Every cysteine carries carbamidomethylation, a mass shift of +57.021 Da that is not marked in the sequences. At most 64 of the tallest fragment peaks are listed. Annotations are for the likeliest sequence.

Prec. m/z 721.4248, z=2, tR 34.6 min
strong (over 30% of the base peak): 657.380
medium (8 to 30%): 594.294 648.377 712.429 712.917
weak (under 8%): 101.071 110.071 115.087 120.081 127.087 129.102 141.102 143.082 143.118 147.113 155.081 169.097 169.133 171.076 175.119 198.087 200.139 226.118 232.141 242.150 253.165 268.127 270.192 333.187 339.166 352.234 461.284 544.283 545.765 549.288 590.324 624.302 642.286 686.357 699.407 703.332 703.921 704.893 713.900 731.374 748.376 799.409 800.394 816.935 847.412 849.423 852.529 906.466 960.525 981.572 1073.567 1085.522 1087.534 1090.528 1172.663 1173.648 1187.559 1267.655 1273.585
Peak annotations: y1 +K 147.11 | y4 +GTR 461.28 | y5 +E 590.32 | y10 1172.66 | b2 +LR 270.19 | b7 852.53 | b8 +E 981.57 | b11²⁺ +GTR 648.38 | y1-H2O 129.10 | b2-NH3 253.17 | b3-NH3 352.23 | precursor-H2O²⁺ 712.43 | precursor-NH3²⁺ 712.92 | immonium Q 101.07
Top hit: LRVLLQEEGTRK (confident)
Modified residues: none; Chemical formula: C62H112N20O19; Mass error: -4.3 ppm; Matched intensity: 27%; Backbone bonds with an ion: 4 of 11; From protein: Desmoplakin (DSP, P15924); Protein positions: 1174-1185; Residues whose order the peaks leave open: L1-R2, V3-E7, G9-R11

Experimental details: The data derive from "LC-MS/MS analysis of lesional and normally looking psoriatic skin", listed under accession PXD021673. In terms of species, the sample is from Homo sapiens. Sample conditions: material: healthy skin; clinical group: healthy volunteer. The proteins were cleaved with trypsin. MS instrument: Q Exactive | fragmentation: HCD.